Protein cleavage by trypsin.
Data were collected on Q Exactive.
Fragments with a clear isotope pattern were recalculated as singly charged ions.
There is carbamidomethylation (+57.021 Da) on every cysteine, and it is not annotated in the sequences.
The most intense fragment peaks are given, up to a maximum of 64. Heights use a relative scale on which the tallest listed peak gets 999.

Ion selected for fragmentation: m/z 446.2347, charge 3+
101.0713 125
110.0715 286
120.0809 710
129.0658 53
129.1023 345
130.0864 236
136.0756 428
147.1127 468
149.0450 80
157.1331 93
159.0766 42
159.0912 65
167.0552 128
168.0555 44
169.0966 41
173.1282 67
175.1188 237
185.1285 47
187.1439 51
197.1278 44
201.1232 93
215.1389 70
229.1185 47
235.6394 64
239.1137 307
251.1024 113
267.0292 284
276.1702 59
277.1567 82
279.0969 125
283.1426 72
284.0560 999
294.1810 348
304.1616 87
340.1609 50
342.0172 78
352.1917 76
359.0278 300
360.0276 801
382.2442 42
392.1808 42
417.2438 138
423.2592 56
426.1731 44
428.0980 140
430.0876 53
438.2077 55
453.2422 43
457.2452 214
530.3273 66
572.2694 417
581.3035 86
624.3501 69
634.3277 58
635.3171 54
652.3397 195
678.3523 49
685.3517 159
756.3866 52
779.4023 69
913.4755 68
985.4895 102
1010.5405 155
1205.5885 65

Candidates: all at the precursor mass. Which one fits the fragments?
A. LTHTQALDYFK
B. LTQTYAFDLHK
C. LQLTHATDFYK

Result: A, LTHTQALDYFK. b and y ion matches: 12 for A, 3 for B and 3 for C.

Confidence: 0.99
Peak annotations:
m/z 101.0713: imm(Q)
m/z 110.0715: imm(H)
m/z 120.0809: imm(F)
m/z 129.1023: y1-H2O+
m/z 130.0864: y1-NH3+
m/z 136.0756: imm(Y)
m/z 147.1127: y1+
m/z 157.1331: internal AL-CO
m/z 185.1285: internal AL
m/z 187.1439: a2+
m/z 197.1278: b2-H2O+
m/z 201.1232: internal LD-CO
m/z 215.1389: b2+
m/z 229.1185: internal LD
m/z 239.1137: internal TH
m/z 251.1024: internal DY-CO
m/z 276.1702: y2-H2O+
m/z 277.1567: y2-NH3+
m/z 279.0969: internal DY
m/z 294.1810: y2+
m/z 340.1609: internal THT
m/z 352.1917: b3+
m/z 392.1808: internal LDY
m/z 438.2077: internal HTQA
m/z 453.2422: b4+
m/z 457.2452: y3+
m/z 572.2694: y4+
m/z 581.3035: b5+
m/z 634.3277: b6-H2O+
m/z 635.3171: b6-NH3+
m/z 652.3397: b6+
m/z 685.3517: y5+
m/z 756.3866: y6+
m/z 985.4895: y8+
m/z 1205.5885: y10-H2O+